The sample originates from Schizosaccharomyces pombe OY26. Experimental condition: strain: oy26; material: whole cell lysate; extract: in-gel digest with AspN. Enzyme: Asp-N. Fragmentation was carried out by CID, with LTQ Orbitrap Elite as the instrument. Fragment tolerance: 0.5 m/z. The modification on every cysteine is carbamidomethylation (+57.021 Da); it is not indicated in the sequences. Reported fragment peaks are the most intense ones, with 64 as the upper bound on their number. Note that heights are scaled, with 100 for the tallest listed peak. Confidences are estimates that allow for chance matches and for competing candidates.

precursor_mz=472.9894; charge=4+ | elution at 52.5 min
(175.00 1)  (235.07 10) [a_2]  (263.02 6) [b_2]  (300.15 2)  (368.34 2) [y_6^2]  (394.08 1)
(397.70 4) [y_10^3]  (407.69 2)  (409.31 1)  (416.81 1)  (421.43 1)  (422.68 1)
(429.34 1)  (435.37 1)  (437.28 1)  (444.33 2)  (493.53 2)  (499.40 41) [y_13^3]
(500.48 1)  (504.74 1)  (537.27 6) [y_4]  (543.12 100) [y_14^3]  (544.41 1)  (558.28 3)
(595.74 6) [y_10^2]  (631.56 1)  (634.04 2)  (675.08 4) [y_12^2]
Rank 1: DFMFSAPTKEPTKHPR
How sure: 99%
Other possibilities: none found
Elemental formula: C85H129N23O24S; Monoisotopic mass: 1887.9302 Da; Bonds covered: 6 of 15; Species: Schizosaccharomyces pombe; Precursor neutral mass: 1887.928 Da